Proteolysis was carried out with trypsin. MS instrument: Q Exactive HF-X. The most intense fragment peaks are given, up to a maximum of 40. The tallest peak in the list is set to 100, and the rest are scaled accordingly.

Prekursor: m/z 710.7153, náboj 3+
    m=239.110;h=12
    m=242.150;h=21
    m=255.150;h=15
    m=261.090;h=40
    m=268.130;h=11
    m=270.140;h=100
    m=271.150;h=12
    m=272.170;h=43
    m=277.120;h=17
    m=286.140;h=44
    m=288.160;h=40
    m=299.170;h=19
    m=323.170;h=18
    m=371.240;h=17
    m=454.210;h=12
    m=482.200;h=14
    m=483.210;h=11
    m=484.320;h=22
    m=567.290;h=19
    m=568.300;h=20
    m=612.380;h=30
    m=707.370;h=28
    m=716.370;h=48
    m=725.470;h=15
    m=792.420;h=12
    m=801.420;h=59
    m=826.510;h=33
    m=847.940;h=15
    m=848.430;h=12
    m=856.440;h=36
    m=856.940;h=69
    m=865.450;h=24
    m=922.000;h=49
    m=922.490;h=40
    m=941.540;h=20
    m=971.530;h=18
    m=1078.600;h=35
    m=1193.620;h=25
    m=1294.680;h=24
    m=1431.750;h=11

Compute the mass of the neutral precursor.
2129.124 Da; that is (m/z − 1.00728) times 3.

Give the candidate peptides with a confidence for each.
TSVIQGIHTDHDTLQLVPR, 99%

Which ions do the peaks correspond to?
272.17 y2 | 371.24 y3 | 484.32 y4 | 612.38 y5 | 725.47 y6 | 826.51 y7 | 941.54 y8 | 1078.60 y9 | 1193.62 y10 | 1294.68 y11 | 1431.75 y12 | 716.37 y12++ | 801.42 y14++ | 865.45 y15++ | 922.00 y16++ | 971.53 y17++ | 288.16 b3 | 255.15 y2-NH3 | 707.37 y12-H2O++ | 792.42 y14-H2O++ | 856.44 y15-H2O++ | 856.94 y15-NH3++ | 270.14 b3-H2O | 568.30 b6-H2O | 242.15 IQ internal | 299.17 IQG internal

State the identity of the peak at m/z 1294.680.
At m/z 1294.680: y11, corresponding to the last 11 residues (TDHDTLQLVPR), charge 1+.

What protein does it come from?
Complex III assembly factor LYRM7 (Lyrm7, B4F7A1), residues 68 to 86; the same sequence is also encoded elsewhere (other genes: 1).

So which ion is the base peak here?
At m/z 270.140: b3-H2O, corresponding to the first 3 residues (TSV), charge 1+ after loss of water.

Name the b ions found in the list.
b3.